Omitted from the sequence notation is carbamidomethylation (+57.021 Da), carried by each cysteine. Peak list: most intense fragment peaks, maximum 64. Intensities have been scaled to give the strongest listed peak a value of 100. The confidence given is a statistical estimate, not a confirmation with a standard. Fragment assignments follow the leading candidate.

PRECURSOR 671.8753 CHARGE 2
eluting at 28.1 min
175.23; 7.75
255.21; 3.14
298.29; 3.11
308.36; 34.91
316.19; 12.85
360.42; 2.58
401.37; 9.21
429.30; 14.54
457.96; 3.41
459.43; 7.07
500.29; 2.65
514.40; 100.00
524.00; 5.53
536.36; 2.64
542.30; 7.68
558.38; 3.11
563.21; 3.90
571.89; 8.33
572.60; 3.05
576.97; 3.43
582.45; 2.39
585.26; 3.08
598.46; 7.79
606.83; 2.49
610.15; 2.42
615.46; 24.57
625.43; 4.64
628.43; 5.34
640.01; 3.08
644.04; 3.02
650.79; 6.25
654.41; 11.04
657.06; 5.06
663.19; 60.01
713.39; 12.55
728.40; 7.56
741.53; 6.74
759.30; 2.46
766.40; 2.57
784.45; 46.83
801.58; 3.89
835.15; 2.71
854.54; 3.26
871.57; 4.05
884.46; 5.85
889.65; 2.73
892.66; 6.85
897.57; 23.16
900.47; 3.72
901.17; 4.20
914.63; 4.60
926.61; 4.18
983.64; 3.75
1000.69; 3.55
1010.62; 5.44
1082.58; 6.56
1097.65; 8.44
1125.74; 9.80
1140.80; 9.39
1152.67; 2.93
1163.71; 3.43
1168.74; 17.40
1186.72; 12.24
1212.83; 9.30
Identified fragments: [(514.40, "y9^2 or a5"), (663.19, "p-H2O^2"), (784.45, "y7-NH3"), (615.46, "y5"), (897.57, "y8-NH3"), (1168.74, "b11"), (429.30, "b4"), (316.19, "b3"), (713.39, "y6-NH3"), (1125.74, "y10-NH3"), (401.37, "y7^2 or a4"), (1097.65, "b10"), (571.89, "y10^2"), (598.46, "y5-NH3"), (175.23, "y1"), (542.30, "b5"), (728.40, "b7"), (459.43, "y4"), (884.46, "b8"), (1010.62, "y9-NH3"), (914.63, "y8"), (801.58, "y7"), (983.64, "b9"), (457.96, "y8^2"), (298.29, "b3-H2O")]
Suggested sequence: LSDLIADRVNAR (almost certain)
Mods: none | Formula: C56H99N19O19 | Monoisotopic mass: 1341.7365 Da | Share of listed intensity explained: 67% | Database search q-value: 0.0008 | Observed mass: 1341.736 Da | Residues whose order the peaks leave open: L1-S2, A6-D7

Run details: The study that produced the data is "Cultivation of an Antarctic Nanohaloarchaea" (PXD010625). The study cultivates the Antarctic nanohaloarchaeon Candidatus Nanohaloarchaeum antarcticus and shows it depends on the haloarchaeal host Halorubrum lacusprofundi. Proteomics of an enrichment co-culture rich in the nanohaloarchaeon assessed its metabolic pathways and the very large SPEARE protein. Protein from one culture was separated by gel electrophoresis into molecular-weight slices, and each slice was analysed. Experimental condition: run type: fraction series; organism: Candidatus Nanohaloarchaeum antarcticus with Halorubrum lacusprofundi (enrichment co-culture); material: cells (whole cell protein extract); extract: SDS-PAGE gel slice, in-gel trypsin digest; fraction: gel slice 175-315 kDa. Digestion enzyme: trypsin. Which instrument? Orbitrap Fusion Lumos. Low-resolution MS/MS; allow 0.5 m/z on fragment masses.